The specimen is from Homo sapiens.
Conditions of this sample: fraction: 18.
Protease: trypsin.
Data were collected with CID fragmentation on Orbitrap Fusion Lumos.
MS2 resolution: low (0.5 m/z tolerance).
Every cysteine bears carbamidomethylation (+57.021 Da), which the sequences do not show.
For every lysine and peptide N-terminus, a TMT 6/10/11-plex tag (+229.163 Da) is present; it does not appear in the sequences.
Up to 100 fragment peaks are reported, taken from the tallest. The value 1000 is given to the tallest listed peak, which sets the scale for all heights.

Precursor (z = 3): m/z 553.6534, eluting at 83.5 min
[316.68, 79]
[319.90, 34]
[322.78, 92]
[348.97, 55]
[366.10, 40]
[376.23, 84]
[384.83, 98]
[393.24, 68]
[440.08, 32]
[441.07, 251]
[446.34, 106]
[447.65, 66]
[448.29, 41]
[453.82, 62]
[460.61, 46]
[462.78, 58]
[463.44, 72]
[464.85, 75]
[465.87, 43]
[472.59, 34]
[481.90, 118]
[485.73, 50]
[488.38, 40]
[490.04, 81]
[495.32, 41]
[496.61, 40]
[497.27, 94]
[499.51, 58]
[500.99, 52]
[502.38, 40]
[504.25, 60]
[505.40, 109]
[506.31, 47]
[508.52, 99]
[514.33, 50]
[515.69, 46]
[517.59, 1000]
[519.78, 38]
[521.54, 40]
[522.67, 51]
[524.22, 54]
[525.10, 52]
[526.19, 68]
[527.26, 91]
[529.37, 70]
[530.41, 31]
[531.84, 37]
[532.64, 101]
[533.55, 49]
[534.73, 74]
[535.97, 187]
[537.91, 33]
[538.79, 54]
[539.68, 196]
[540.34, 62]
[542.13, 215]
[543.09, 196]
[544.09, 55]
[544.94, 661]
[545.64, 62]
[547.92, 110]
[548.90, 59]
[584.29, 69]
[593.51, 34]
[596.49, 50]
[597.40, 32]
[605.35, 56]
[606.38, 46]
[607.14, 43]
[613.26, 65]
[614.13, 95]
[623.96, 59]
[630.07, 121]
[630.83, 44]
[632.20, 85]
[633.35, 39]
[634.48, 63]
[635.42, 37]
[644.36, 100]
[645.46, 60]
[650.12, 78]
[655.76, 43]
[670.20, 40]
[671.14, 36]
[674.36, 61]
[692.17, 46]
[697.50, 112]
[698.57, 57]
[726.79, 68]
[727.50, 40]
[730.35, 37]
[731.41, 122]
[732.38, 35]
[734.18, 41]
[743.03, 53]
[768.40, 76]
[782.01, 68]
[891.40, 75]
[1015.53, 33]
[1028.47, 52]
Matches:
#1 QILIACSPVSSVR - 90%
Mods: only the fixed ones
Calculated mass: 1657.9388 Da
Share of listed intensity explained: 12%
Species: Homo sapiens
Neutral mass: 1657.938 Da
Ions assigned:
448.29 → y4
644.36 → y6
322.78 → y6^2
731.41 → y7
891.40 → y8
446.34 → y8^2
481.90 → y9^2
697.50 → b4
1015.53 → b7
508.52 → b7^2
698.57 → b4+i
732.38 → y7+i